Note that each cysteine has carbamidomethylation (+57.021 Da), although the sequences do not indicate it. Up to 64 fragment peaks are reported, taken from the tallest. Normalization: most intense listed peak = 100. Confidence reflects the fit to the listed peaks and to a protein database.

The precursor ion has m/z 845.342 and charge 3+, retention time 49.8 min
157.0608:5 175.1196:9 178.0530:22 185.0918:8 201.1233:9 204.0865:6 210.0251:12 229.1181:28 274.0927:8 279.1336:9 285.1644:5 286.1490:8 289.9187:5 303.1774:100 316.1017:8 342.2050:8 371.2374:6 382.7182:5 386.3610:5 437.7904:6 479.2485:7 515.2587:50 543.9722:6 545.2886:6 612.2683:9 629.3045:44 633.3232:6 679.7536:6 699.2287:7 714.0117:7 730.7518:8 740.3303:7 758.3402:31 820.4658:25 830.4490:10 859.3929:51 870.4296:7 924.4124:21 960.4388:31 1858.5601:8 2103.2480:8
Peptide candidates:
1. SDTDLHGDACDNCLTTENPDQR: 90%
Molecular formula: C97H152N32O44S2
Calculated monoisotopic mass: 2533.0082 Da
Matched intensity: 61%
Cleavages seen: 7 of 21
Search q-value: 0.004
Species: Salmo salar
Precursor neutral mass: 2533.004 Da
Peptide ends: one end was not made by the enzyme
Order not fixed by the main ion series: S1-L14, P19-D20
Labelled peaks: y1 (175.1196); y2 (303.1774); y4 (515.2587); y5 (629.3045); y6 (758.3402); y7 (859.3929); y8 (960.4388); y2-NH3 (286.1490); y5-NH3 (612.2683); y6-H2O (740.3303); internal DL-CO (201.1233); internal DL (229.1181)

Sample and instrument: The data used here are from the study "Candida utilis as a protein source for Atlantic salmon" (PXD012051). The sample was taken from Salmo salar. Experimental condition: material: blood plasma. Peptides were produced with trypsin as the protease. Measured on Q Exactive.